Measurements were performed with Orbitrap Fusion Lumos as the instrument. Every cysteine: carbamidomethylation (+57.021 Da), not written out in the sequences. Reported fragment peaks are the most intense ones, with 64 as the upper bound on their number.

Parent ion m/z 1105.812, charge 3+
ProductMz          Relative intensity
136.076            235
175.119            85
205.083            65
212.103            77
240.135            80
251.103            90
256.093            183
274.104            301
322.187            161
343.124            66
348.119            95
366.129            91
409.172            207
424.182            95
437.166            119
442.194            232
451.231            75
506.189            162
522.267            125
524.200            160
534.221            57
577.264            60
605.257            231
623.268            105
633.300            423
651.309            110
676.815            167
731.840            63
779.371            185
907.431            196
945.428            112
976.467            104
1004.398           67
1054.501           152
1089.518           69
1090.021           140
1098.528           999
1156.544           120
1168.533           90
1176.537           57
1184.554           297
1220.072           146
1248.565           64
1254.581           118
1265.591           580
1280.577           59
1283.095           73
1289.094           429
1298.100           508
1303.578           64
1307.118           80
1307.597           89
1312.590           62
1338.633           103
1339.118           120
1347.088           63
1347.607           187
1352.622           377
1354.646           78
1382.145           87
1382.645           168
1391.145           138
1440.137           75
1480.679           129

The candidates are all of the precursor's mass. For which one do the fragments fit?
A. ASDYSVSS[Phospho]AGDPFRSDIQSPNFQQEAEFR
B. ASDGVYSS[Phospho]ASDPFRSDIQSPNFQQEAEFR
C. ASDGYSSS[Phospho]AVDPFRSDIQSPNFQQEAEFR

Choice A, ASDYSVSS[Phospho]AGDPFRSDIQSPNFQQEAEFR.

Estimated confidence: almost certain, 98%
Matched peaks: 136.08 Y immonium, 175.12 y1, 212.10 internal PN, 251.10 internal YS, 256.09 b3-H2O, 274.10 b3, 322.19 y2, 348.12 internal SDY-H2O, 366.13 internal SDY, 409.17 a4, 437.17 b4, 451.23 y3, 506.19 b5-H2O, 522.27 y4, 524.20 b5, 605.26 b6-H2O, 623.27 b6, 633.30 y10 2+, 651.31 y5, 676.82 y11 2+, 731.84 y12-H2O 2+, 779.37 y6, 907.43 y7, 976.47 y16 2+, 1054.50 y8, 1089.52 y18-H2O 2+, 1090.02 y18-NH3 2+, 1098.53 y18 2+, 1168.53 y9, 1184.55 y20 2+, 1220.07 y21 2+, 1248.57 y10-NH3, 1254.58 y22-H3PO4 2+, 1265.59 y10, 1298.10 y23-H3PO4 2+, 1303.58 y22 2+, 1347.09 y23 2+, 1347.61 y23 2+ iso1, 1352.62 y11, 1391.15 y25-H3PO4 2+, 1440.14 y25 2+, 1480.68 y12